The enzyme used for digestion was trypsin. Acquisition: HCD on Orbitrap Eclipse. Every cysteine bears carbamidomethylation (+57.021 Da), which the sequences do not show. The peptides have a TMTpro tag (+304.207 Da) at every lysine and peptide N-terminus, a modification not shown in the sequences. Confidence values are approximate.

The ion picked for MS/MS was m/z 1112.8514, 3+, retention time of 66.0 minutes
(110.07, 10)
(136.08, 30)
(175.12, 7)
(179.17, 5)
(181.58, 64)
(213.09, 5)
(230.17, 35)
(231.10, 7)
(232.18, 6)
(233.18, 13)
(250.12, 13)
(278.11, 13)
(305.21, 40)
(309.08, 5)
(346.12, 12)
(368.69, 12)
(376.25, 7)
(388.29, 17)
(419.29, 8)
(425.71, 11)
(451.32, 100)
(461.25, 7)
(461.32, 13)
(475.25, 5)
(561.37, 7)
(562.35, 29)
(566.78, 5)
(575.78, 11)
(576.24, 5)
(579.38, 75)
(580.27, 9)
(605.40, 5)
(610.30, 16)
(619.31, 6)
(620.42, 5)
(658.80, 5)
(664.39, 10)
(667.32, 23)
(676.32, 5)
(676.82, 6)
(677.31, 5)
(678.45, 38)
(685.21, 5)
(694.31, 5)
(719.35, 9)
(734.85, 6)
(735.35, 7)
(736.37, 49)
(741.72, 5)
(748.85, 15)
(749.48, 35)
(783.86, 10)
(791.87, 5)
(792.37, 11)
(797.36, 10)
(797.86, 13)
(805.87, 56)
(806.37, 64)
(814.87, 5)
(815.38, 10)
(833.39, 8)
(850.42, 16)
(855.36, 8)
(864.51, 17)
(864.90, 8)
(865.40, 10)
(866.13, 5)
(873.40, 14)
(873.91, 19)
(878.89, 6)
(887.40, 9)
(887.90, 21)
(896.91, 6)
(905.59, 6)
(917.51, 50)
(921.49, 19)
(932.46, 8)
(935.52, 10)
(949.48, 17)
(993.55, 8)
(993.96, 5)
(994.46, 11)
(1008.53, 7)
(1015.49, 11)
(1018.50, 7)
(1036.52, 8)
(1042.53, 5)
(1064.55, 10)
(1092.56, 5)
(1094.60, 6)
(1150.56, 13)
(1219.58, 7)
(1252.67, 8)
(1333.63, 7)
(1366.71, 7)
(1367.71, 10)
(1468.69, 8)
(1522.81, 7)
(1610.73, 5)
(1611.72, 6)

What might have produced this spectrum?
  RCDNVSNS(+79.97)NYNYVNGTTEDAVQK (confidence 0.98)

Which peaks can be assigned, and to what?
immonium Y	136.08
internal TE-H2O	213.09
internal TE	231.10
internal NY-CO	250.12
internal NY	278.11
cleaved tag	305.21
internal TED	346.12
b3²⁺	368.69
b4²⁺	425.71
y1	451.32
b1	461.32
b5²⁺	475.25
y2-H2O	561.37
y2-NH3	562.35
b7-H2O²⁺	566.78
b7²⁺	575.78
y2	579.38
b8-H3PO4²⁺	610.30
b9-H3PO4²⁺	667.32
y3	678.45
b3-NH3	719.35
b3	736.37
b10-H3PO4²⁺	748.85
y4	749.48
b11-H3PO4²⁺	805.87
b11-H3PO4²⁺ M+1	806.37
b4-NH3	833.39
b4	850.42
y5	864.51
b12-H3PO4²⁺	887.40
a5	921.49
b5-NH3	932.46
b5	949.48
y6	993.55
b14-H3PO4²⁺	993.96
b14-H3PO4²⁺ M+1	994.46
a6	1008.53
b6-H2O	1018.50
b6	1036.52
y7	1094.60
b7	1150.56
b8-H3PO4	1219.58
y9	1252.67
b9-H3PO4	1333.63
y10	1366.71
y10 M+1	1367.71
b11-H3PO4	1610.73

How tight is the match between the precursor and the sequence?
Using the theoretical m/z of 1112.8531, one obtains an error of -1.5 ppm.

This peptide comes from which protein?
Glutamate dehydrogenase, putative (PF3D7_0802000, Q8IAM0), residues 809 to 831.